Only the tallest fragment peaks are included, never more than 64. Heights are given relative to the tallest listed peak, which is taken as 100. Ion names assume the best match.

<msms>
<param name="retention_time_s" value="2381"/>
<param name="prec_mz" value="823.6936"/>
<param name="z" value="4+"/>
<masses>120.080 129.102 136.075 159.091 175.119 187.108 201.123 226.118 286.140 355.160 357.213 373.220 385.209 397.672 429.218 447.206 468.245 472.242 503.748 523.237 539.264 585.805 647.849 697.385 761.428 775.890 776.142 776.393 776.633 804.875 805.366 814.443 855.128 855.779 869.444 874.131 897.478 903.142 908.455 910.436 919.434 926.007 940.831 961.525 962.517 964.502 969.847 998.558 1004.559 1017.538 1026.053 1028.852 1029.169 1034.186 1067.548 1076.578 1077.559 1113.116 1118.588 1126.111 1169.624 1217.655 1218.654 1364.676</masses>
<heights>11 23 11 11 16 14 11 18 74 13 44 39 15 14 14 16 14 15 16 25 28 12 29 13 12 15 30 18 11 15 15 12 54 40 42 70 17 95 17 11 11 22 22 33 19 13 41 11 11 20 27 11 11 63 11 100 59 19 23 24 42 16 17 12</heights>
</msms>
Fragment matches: 120.080 imm. F, 136.075 imm. Y, 175.119 y1, 187.108 int VS, 201.123 int SL, 226.118 int PQ, 286.140 b3, 357.213 a4, 385.209 b4, 472.242 b5, 647.849 y11^2+, 697.385 y12^2+, 761.428 y13^2+, 855.128 y23^3+, 874.131 y24^3+, 903.142 y25^3+, 926.007 y16^2+, 940.831 y26^3+, 961.525 y17^2+, 969.847 y27^3+, 1017.538 y18-NH3^2+, 1026.053 y18^2+, 1067.548 b22-H2O^2+, 1126.111 y20^2+, 1169.624 y21^2+
Peptide matches:
- LGDVSLSGPQSVTEALSEKVPGDRITAVFYR (strong)
Mods: none
Monoisotopic mass: 3290.7147 Da
Precursor mass error: +9.3 ppm
Intensity explained: 46%
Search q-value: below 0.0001
Observed mass: 3290.745 Da
Order not shown by the fragments: L1-D3, P9-Q10, V12-T13, L16-E18, P21-Y30

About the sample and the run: The biological source of the sample is Akkermansia muciniphila ATCC BAA-835. Sample conditions: strain: MucT (ATCC BAA-835); material: cells; medium: basal medium; treatment: vehicle control; time: 21 h. Enzyme: trypsin. Instrument: Orbitrap Exploris 480; fragmentation: HCD.